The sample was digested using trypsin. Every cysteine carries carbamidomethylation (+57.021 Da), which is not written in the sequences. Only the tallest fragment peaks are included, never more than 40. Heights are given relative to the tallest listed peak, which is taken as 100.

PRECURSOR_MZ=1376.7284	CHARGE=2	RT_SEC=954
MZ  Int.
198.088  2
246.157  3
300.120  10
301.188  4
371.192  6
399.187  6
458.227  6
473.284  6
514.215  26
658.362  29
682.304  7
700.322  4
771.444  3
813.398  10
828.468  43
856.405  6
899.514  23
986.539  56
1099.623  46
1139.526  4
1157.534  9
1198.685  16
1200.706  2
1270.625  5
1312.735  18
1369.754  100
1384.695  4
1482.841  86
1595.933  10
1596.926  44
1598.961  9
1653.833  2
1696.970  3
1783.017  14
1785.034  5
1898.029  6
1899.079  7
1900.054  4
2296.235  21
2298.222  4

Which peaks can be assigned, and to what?
- 246.157: y2 +AR
- 473.284: y4 +NI
- 658.362: y6 +GQ
- 771.444: y7 +L
- 828.468: y8 +G
- 899.514: y9 +A
- 986.539: y10 +S
- 1099.623: y11 +L
- 1198.685: y12 +V
- 1312.735: y13 +N
- 1369.754: y14 +G
- 1482.841: y15 +L
- 1595.933: y16 +I
- 458.227: b5
- 856.405: b9
- 1157.534: b12 +DSV
- 1270.625: b13 +I
- 1653.833: b17
- 198.088: b3-H2O
- 1139.526: b12-H2O
- 300.120: PSD internal
- 399.187: PSDV internal
- 514.215: PSDVD internal

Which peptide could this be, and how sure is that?
ASGLEPSDVDSVILGNVLSAGLGQNIAR (prob. 0.99)

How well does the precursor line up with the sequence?
Since the calculated m/z is 1376.7274, the error works out to +0.7 ppm.

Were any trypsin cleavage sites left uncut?
It has none.

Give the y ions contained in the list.
y2, y4, y6, y7, y8, y9, y10, y11, y12, y13, y14, y15 and y16.